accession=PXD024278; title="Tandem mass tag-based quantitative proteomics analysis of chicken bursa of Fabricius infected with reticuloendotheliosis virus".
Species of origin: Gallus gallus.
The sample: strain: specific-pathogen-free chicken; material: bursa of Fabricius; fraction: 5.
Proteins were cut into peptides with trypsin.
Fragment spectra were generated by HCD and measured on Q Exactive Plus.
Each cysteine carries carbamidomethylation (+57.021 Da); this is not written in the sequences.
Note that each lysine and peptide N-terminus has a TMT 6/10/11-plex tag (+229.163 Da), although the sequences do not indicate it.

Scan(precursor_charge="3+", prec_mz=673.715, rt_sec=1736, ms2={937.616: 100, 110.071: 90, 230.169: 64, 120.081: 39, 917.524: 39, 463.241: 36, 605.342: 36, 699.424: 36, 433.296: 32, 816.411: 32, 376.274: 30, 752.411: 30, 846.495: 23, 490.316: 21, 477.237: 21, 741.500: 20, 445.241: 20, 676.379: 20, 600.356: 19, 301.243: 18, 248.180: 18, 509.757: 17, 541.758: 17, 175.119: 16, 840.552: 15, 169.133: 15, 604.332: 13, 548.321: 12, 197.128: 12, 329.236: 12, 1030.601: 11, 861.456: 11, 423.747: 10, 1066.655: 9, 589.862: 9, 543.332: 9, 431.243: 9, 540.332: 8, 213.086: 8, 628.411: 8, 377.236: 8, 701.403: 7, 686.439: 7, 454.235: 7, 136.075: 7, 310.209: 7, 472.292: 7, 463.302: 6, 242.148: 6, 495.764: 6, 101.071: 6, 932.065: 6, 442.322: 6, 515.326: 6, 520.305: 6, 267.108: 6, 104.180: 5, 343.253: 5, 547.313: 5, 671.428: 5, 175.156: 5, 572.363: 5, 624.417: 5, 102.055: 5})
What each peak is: 376.274 is y1 +K, 433.296 is y2 +G, 548.321 is y3 +D, 605.342 is y4 +G, 676.379 is y5 +A, 861.456 is y7 +NA, 343.253 is b1 +I, 472.292 is b2 +E, 600.356 is b3 +Q, 699.424 is b4 +V, 846.495 is b5 +F, 917.524 is b6 +A, 1030.601 is b7 +L, 572.363 is a3, 671.428 is a4, 101.071 is imm(Q), 102.055 is imm(E), 120.081 is imm(F), 230.169 is intact tag
Rank 1: IEQVFALQNAAGDGK
Estimated probability: 0.99
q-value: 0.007
Source protein: Histone-lysine N-methyltransferase NSD3 (WHSC1L1, A0A1D5PLB7)
Position in protein: 499-513
Species: Gallus gallus
Precursor neutral mass: 2018.123 Da